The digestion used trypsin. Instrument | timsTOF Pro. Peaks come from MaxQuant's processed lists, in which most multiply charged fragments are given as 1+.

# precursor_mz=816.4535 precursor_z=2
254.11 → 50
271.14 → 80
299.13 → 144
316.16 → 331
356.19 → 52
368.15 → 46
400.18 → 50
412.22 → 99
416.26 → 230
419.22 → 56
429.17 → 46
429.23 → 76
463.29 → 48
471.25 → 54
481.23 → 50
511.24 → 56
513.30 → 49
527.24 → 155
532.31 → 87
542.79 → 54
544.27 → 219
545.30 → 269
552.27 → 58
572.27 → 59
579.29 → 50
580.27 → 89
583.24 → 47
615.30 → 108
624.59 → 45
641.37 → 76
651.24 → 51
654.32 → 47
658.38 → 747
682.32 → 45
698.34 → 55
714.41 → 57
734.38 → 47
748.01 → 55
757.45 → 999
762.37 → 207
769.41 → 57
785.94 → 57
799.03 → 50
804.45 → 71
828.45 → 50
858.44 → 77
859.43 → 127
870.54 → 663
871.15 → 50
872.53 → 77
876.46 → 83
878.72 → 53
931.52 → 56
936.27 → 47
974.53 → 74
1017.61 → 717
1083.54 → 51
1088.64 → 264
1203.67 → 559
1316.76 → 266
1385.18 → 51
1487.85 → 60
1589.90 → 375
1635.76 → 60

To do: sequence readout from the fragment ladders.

The precursor is at m/z 816.4535, its charge is 2+, and its neutral mass is 1630.892 Da.

y series from the C-terminal end, starting value H2O + H+ (19.018):
y(n) 416.26: +397.24 = an unread stretch
y(n) 545.30: +129.04 = E
y(n) 658.38: +113.08 = L/I
y(n) 757.45: +99.07 = V
y(n) 870.54: +113.09 = L/I
y(n) 1017.61: +147.07 = F
y(n) 1088.64: +71.03 = A
y(n) 1203.67: +115.03 = D
y(n) 1316.76: +113.09 = L/I
y(n) 1487.85: +171.09 = K(+43.01)
Last y -> MH+ (whole peptide): 144.05 = maybe G + S; order not shown

b series, N-terminal end first, starting from the mass of a proton (1.007):
b(n) 316.16: +315.15 = an unread stretch
b(n) 544.27: +228.11 = maybe D + L/I, or E + V, or M + P; order not shown
b(n) 615.30: +71.03 = A
b(n) 762.37: +147.07 = F
b(n) 974.53: +212.16 = maybe L/I + V; order not shown

That gives [144.05]K[Carbamyl]LDAFLVLE[397.24]; these steps do not settle the rest. Mass does not tell L from I, so L stands for either.

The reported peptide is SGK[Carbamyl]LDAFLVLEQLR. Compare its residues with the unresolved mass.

144.05 Da is SG, whose residues add up to 144.053.
397.24 Da is QLR, whose residues add up to 397.244.
Whole peptide: calculated 1630.904 Da, measured 1630.892.

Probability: 90%
Annotated peaks: 757.45 y6, 658.38 y5, 1017.61 y8, 870.54 y7, 1203.67 y10, 316.16 b3, 545.30 y4, 1316.76 y11, 1088.64 y9, 416.26 y3, 544.27 b5, 762.37 b7, 527.24 b5-NH3, 615.30 b6, 412.22 b4-NH3, 858.44 b8-NH3, 641.37 y5-NH3, 429.23 b8-H2O^2+, 974.53 b9, 1487.85 y12, 734.38 a7